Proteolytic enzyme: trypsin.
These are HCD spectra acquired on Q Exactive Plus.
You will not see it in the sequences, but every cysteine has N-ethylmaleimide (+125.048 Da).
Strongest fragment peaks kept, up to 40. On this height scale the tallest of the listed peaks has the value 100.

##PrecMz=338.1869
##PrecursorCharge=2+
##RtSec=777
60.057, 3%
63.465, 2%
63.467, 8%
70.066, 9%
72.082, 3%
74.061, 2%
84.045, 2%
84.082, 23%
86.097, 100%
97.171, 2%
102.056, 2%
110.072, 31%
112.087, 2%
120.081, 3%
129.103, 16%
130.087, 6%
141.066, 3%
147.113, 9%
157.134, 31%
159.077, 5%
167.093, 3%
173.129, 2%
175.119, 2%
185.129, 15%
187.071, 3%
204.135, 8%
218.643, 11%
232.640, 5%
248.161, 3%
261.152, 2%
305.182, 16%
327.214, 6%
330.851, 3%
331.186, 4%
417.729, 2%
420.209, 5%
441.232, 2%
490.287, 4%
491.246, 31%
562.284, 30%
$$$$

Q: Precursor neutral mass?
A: 674.359 Da, found by subtracting 1.00728 from the m/z and multiplying the difference by 2.

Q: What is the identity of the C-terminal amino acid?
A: K, that is, lysine.

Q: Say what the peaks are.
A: 147.113 [y1], 204.135 [y2], 305.182 [y3], 420.209 [y4], 491.246 [y5], 562.284 [y6], 185.129 [b2], 129.103 [y1-18], 130.087 [y1-17], 157.134 [a2], 141.066 [TG-18 internal], 159.077 [TG internal], 187.071 [AD internal], 74.061 [imm(T)], 84.082 [imm(K-17)], 86.097 [imm(L/I)]

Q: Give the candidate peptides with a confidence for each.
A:
* LAADTGK (99%)